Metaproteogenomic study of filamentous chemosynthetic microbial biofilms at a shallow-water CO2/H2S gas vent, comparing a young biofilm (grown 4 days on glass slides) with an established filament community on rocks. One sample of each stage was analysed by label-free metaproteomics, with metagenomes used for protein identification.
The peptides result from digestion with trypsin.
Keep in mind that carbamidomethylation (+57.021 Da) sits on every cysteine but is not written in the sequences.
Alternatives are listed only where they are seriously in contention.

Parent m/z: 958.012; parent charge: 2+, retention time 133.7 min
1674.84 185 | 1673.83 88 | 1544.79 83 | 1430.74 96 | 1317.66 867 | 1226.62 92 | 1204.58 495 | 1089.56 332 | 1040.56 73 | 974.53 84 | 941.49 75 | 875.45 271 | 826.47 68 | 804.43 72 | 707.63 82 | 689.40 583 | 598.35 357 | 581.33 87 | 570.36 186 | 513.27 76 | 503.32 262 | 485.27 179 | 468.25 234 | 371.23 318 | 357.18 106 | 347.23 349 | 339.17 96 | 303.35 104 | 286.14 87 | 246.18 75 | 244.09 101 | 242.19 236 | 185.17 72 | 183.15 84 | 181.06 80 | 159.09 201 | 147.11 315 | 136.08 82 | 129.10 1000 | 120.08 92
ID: LKENIIDDVADWGVTVK [99%]
PTMs: none; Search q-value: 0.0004; Measured neutral mass: 1914.009 Da; Stretches of unproven order: L1-K2, A10-D11, G13-V14
Annotation: 129.10 y1-H2O; 147.11 y1; 159.09 imm. W; 242.19 b2; 244.09 EN internal; 246.18 y2; 286.14 DVA internal; 339.17 ENI-H2O internal; 347.23 y3; 357.18 ENI internal; 371.23 b3; 468.25 b4-NH3; 485.27 b4; 503.32 y5; 570.36 a5; 581.33 b5-NH3; 598.35 b5; 689.40 y6; 826.47 b7; 875.45 y8; 941.49 b8; 974.53 y9; 1040.56 b9; 1089.56 y10; 1204.58 y11; 1226.62 b11; 1317.66 y12; 1430.74 y13; 1544.79 y14; 1673.83 y15